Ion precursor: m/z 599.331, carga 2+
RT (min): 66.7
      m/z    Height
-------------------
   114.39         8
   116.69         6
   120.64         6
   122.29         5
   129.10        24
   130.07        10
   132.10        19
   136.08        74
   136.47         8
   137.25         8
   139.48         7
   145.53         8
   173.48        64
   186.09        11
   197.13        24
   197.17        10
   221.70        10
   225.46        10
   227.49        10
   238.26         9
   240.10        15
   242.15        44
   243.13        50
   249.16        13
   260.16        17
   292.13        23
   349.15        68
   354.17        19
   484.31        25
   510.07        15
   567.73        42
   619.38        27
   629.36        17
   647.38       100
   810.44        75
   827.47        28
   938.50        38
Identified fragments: 132.10 = y1; 136.08 = imm. Y; 242.15 = y2-H2O; 243.13 = y2-NH3; 260.16 = y2; 292.13 = YQ internal; 484.31 = b4; 619.38 = a5; 629.36 = b5-H2O; 647.38 = b5; 810.44 = b6; 938.50 = b7
Putative IDs:
#1 KLIEYYQQL	near certain, 99%
Formula: C57H88N12O16
Intensity explained: 54%
Bond coverage: 5 of 8
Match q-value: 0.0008
Protein's organism: Homo sapiens
Stretches of unproven order: K1-E4

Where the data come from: The sample was sourced from Homo sapiens. Measurement was carried out with no protease digestion. Spectra from Orbitrap Fusion.